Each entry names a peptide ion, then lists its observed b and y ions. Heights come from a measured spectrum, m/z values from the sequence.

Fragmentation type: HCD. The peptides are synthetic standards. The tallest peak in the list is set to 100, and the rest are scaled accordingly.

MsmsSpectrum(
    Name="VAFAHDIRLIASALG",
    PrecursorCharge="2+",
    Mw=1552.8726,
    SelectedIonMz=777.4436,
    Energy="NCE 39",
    mzs=[171.113, 189.123, 318.181, 389.218, 455.748, 512.290, 568.832, 604.351, 641.304, 647.867, 800.499, 910.489, 913.583, 1023.573, 1028.610, 1136.657, 1165.669, 1236.706, 1294.727, 1365.764, 1383.774],
    intensities=[86.9, 55.8, 66.9, 10.5, 55.8, 55.7, 19.9, 29.4, 32.2, 37.3, 13.3, 14.6, 100.0, 15.5, 55.4, 8.8, 53.5, 29.8, 13.5, 17.1, 19.5],
    assignment=["b2", "y2", "b3", "b4", "b8^2", "b9^2", "b10^2", "b11^2", "b6", "b12^2", "y8", "b8", "y9", "b9", "y10", "b10", "y11", "y12", "b12", "b13", "y13"]
)

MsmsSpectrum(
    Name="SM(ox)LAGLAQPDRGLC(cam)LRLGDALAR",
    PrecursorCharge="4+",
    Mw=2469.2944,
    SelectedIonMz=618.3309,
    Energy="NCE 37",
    mzs=[175.119, 235.075, 348.159, 430.277, 490.949, 561.642, 602.326, 604.328, 628.007, 657.869, 665.702, 684.709, 708.388, 715.410, 735.920, 746.083],
    intensities=[20.5, 51.7, 16.7, 22.1, 13.8, 4.1, 11.2, 2.4, 12.6, 3.1, 9.0, 62.3, 90.6, 7.2, 3.2, 100.0],
    assignment=["y1", "b2", "b3", "y4", "y13^3", "y15^3", "y6", "y16^3", "y17^3", "y12^2", "y18^3", "y19^3", "y20^3", "y7", "y13^2", "y21^3"]
)

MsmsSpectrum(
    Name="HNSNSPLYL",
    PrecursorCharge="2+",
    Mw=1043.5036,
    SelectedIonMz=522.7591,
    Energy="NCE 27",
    mzs=[132.102, 252.109, 270.612, 295.165, 319.138, 339.141, 375.680, 453.184, 457.212, 505.302, 540.216, 637.269, 750.353, 913.416],
    intensities=[8.4, 2.3, 0.8, 32.7, 12.1, 0.5, 4.0, 1.5, 2.4, 2.8, 14.0, 1.3, 100.0, 15.0],
    assignment=["y1", "b2", "b5^2", "y2", "b6^2", "b3", "b7^2", "b4", "b8^2", "y4", "b5", "b6", "b7", "b8"]
)

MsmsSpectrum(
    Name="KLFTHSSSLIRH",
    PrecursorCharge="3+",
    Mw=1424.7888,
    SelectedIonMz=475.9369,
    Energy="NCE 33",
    mzs=[156.077, 242.186, 269.677, 312.178, 313.193, 314.184, 356.709, 357.700, 389.255, 400.225, 401.216, 425.262, 444.732, 468.754, 490.302, 501.274, 519.278, 538.346, 592.812, 625.378, 627.361, 635.867, 649.354, 712.410, 799.442, 936.501, 1037.549],
    intensities=[100.0, 4.6, 0.8, 10.5, 4.7, 12.6, 2.7, 5.5, 1.5, 18.0, 2.6, 17.7, 0.9, 36.6, 5.2, 3.3, 20.5, 10.7, 24.3, 21.5, 7.7, 2.8, 22.9, 32.3, 43.2, 7.4, 4.1],
    assignment=["y1", "b2", "y4^2", "y2", "y5^2", "b5^2", "y6^2", "b6^2", "b3", "y7^2", "b7^2", "y3", "b8^2", "y8^2", "b4", "b9^2", "y9^2", "y4", "y10^2", "y5", "b5", "b11^2", "y11^2", "y6", "y7", "y8", "y9"]
)

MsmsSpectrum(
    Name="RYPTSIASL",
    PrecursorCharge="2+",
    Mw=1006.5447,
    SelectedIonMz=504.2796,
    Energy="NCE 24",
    mzs=[132.102, 219.134, 290.171, 320.172, 359.698, 395.216, 438.732, 518.272, 605.304, 688.388, 718.388, 789.425, 876.457],
    intensities=[20.9, 65.3, 12.2, 3.2, 14.7, 30.2, 26.2, 3.4, 20.1, 1.7, 57.3, 100.0, 33.1],
    assignment=["y1", "y2", "y3", "b2", "b6^2", "b7^2", "b8^2", "b4", "b5", "y7", "b6", "b7", "b8"]
)

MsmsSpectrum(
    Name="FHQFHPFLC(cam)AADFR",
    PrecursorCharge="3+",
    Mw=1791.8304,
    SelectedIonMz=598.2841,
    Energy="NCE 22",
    mzs=[175.119, 285.135, 322.187, 349.164, 370.163, 397.690, 413.193, 426.705, 437.214, 471.224, 508.251, 527.767, 548.766, 560.262, 579.289, 607.782, 617.295, 643.300, 678.819, 690.830, 697.320, 736.332, 739.319, 754.859, 823.388, 852.403, 999.472, 1054.526, 1096.524],
    intensities=[2.2, 40.5, 83.3, 4.8, 4.0, 1.2, 10.0, 1.0, 1.5, 19.9, 5.7, 20.7, 69.0, 1.9, 14.6, 12.6, 2.2, 9.6, 2.2, 9.4, 33.3, 100.0, 22.6, 59.0, 4.2, 16.4, 2.3, 1.7, 8.4],
    assignment=["y1", "b2", "y2", "b5^2", "y6^2", "b6^2", "b3", "y7^2", "y3", "b7^2", "y4", "b8^2", "y9^2", "b4", "y5", "b9^2", "y10^2", "b10^2", "b11^2", "y11^2", "b5", "b12^2", "y6", "y12^2", "y13^2", "y7", "y8", "b8", "y9"]
)

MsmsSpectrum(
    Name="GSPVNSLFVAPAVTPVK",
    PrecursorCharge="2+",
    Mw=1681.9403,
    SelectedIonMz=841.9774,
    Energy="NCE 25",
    mzs=[145.061, 147.113, 242.114, 246.181, 341.182, 343.234, 444.282, 455.225, 542.257, 543.350, 614.387, 655.341, 671.890, 711.440, 769.951, 782.477, 802.409, 813.467, 881.545, 901.478, 972.515, 1028.614, 1140.605, 1141.698, 1228.730, 1239.673, 1340.721, 1342.773, 1441.841, 1536.842, 1538.894],
    intensities=[0.6, 2.6, 9.2, 0.3, 11.7, 20.1, 19.6, 9.2, 8.8, 1.9, 1.1, 18.0, 0.9, 53.8, 68.0, 71.0, 10.0, 1.3, 58.6, 10.7, 8.1, 100.0, 0.8, 25.2, 22.4, 2.7, 1.8, 28.5, 3.2, 0.3, 0.5],
    assignment=["b2", "y1", "b3", "y2", "b4", "y3", "y4", "b5", "b6", "y5", "y6", "b7", "y13^2", "y7", "y15^2", "y8", "b8", "y16^2", "y9", "b9", "b10", "y10", "b12", "y11", "y12", "b13", "b14", "y13", "y14", "b16", "y15"]
)

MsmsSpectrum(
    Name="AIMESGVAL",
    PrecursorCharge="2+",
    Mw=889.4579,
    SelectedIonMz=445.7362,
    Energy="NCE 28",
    mzs=[132.102, 203.139, 316.169, 446.261, 759.371],
    intensities=[100.0, 7.5, 10.7, 19.3, 31.8],
    assignment=["y1", "y2", "b3", "y5", "b8"]
)

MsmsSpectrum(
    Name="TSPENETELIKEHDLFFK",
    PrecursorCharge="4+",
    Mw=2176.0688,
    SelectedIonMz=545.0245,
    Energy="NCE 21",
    mzs=[147.113, 189.087, 430.580, 441.250, 468.235, 507.277, 532.282, 554.334, 588.305, 588.824, 631.319, 645.366, 663.670, 669.361, 692.681, 709.888, 760.411, 824.933, 881.954, 946.475],
    intensities=[1.3, 18.1, 0.3, 0.3, 0.3, 1.2, 0.6, 0.6, 0.5, 1.3, 1.4, 2.5, 100.0, 0.6, 3.4, 2.3, 1.2, 0.3, 1.3, 0.4],
    assignment=["y1", "b2", "y10^3", "y3", "y7^2", "y12^3", "y8^2", "y4", "y14^3", "y9^2", "y15^3", "y10^2", "y16^3", "y5", "y17^3", "y11^2", "y12^2", "y13^2", "y14^2", "y15^2"]
)

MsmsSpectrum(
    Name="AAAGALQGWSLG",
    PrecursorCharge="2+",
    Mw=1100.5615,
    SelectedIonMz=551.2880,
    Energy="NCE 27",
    mzs=[143.081, 189.123, 271.140, 342.177, 455.261, 640.341, 913.453],
    intensities=[24.0, 100.0, 32.6, 27.6, 44.2, 32.7, 57.1],
    assignment=["b2", "y2", "b4", "b5", "b6", "b8", "b10"]
)

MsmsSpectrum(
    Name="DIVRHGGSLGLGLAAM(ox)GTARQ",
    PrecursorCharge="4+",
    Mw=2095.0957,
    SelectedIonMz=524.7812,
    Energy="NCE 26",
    mzs=[147.076, 229.118, 266.646, 303.178, 311.177, 340.163, 368.198, 374.215, 375.682, 388.216, 411.200, 425.910, 449.589, 468.257, 473.269, 475.262, 496.767, 522.280, 532.284, 553.309, 581.820, 621.347, 637.848, 638.362, 650.683, 673.881, 679.319, 709.399, 750.356, 782.917, 821.393, 1162.633],
    intensities=[10.0, 2.2, 1.5, 3.1, 0.7, 18.7, 0.8, 9.6, 20.1, 2.1, 8.0, 4.1, 10.7, 3.8, 7.6, 9.9, 13.2, 4.3, 68.4, 11.3, 100.0, 1.9, 1.0, 84.0, 2.9, 87.3, 30.2, 39.0, 15.5, 2.5, 5.3, 1.2],
    assignment=["y1", "b2", "y5^2", "y2", "b5^2", "y6^2", "b7^2", "y3", "y7^2", "b12^3", "y8^2", "b13^3", "b14^3", "b9^2", "b15^3", "y4", "b10^2", "b16^3", "y5", "b11^2", "b12^2", "b5", "y13^2", "b13^2", "b20^3", "b14^2", "y6", "b15^2", "y7", "b16^2", "y8", "b12"]
)

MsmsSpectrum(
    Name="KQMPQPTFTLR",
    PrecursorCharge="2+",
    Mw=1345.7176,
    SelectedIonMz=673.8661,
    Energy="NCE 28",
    mzs=[175.119, 257.161, 288.203, 388.201, 389.251, 480.269, 485.254, 536.319, 545.789, 609.819, 613.313, 734.420, 862.478, 959.531, 1090.571, 1172.613, 1218.630],
    intensities=[5.1, 7.2, 1.7, 30.7, 1.4, 11.5, 0.8, 1.3, 10.2, 2.3, 4.5, 24.7, 4.0, 100.0, 37.7, 0.8, 9.9],
    assignment=["y1", "b2", "y2", "b3", "y3", "y8^2", "b4", "y4", "y9^2", "y10^2", "b5", "y6", "y7", "y8", "y9", "b10", "y10"]
)

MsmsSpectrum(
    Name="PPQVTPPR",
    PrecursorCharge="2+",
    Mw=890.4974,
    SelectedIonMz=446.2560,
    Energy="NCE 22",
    mzs=[175.119, 195.113, 323.171, 349.203, 369.224, 397.730, 422.240, 470.272, 523.287, 569.341, 697.399, 794.452],
    intensities=[1.3, 5.5, 4.9, 6.2, 10.0, 100.0, 3.6, 10.4, 5.6, 14.3, 13.5, 13.4],
    assignment=["y1", "b2", "b3", "y6^2", "y3", "y7^2", "b4", "y4", "b5", "y5", "y6", "y7"]
)